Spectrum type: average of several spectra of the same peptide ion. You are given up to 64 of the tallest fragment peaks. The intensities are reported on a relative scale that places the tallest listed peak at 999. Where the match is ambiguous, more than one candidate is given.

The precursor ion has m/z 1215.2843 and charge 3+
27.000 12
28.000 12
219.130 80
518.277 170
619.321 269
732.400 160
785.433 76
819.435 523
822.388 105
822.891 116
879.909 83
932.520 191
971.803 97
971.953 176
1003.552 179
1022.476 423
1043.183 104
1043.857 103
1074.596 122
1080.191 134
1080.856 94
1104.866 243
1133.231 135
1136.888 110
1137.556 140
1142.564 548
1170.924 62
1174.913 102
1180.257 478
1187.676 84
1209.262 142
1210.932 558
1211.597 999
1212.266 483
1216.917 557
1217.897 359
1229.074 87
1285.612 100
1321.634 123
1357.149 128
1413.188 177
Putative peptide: VAEAMDVLHNVAHQQNANTPTSQLAALSLTEGIIS (90%)
Modifications: none
Molecular formula: C155H255N45O54S
Calculated monoisotopic mass: 3642.8312 Da
Bond coverage: 12 of 34
Residues whose order the peaks leave open: V1-Q15, N16-N18, P20-Q23, E31-I33, I34-S35
Marked peaks: {"219.130": "y2", "518.277": "y5", "619.321": "y6", "732.400": "y7", "819.435": "y8", "822.388": "b15++", "822.891": "b15++ M+1", "932.520": "y9", "971.953": "b18++", "1003.552": "y10", "1022.476": "b19++", "1074.596": "y11", "1187.676": "y12", "1209.262": "p-H2O+++", "1229.074": "b23++", "1285.612": "b24++", "1413.188": "b27++"}

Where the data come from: Sample origin: Zea mays. Fragmentation: CID.